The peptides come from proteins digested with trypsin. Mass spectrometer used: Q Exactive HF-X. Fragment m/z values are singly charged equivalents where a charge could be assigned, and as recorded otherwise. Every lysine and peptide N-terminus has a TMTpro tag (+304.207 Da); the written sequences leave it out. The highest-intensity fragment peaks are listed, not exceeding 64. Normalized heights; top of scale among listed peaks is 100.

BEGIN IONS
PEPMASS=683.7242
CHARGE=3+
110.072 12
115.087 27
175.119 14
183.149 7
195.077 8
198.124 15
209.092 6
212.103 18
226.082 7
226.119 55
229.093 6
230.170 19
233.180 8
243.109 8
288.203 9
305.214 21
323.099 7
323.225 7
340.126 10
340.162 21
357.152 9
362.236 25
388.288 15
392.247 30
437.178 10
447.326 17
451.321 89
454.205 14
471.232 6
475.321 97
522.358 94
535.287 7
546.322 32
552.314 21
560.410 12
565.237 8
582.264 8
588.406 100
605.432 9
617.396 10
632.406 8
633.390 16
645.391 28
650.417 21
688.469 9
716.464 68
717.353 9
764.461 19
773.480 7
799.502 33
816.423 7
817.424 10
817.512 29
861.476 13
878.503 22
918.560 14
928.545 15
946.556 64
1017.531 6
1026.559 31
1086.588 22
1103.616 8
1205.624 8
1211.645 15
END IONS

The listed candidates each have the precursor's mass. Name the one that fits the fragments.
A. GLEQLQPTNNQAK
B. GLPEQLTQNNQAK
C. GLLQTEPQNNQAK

Best fit: C
b and y ions with a match: 7 for A, 7 for B and 13 for C.

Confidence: very strong
Peaks accounted for:
198.12 → internal PQ-CO
226.12 → internal PQ
229.09 → internal NN
243.11 → internal QN
305.21 → intact tag
340.16 → internal PQN
357.15 → internal QNN
362.24 → b1+
447.33 → a2+
451.32 → y1+
454.21 → internal PQNN
475.32 → b2+
522.36 → y2+
552.31 → y7++
560.41 → a3+
582.26 → internal PQNNQ
588.41 → b3+
632.41 → y3-H2O+
633.39 → y3-NH3+
650.42 → y3+
688.47 → a4+
716.46 → b4+
764.46 → y4+
799.50 → b5-H2O+
817.51 → b5+
861.48 → y5-NH3+
878.50 → y5+
918.56 → a6+
928.55 → b6-H2O+
946.56 → b6+
1086.59 → y7-NH3+
1103.62 → y7+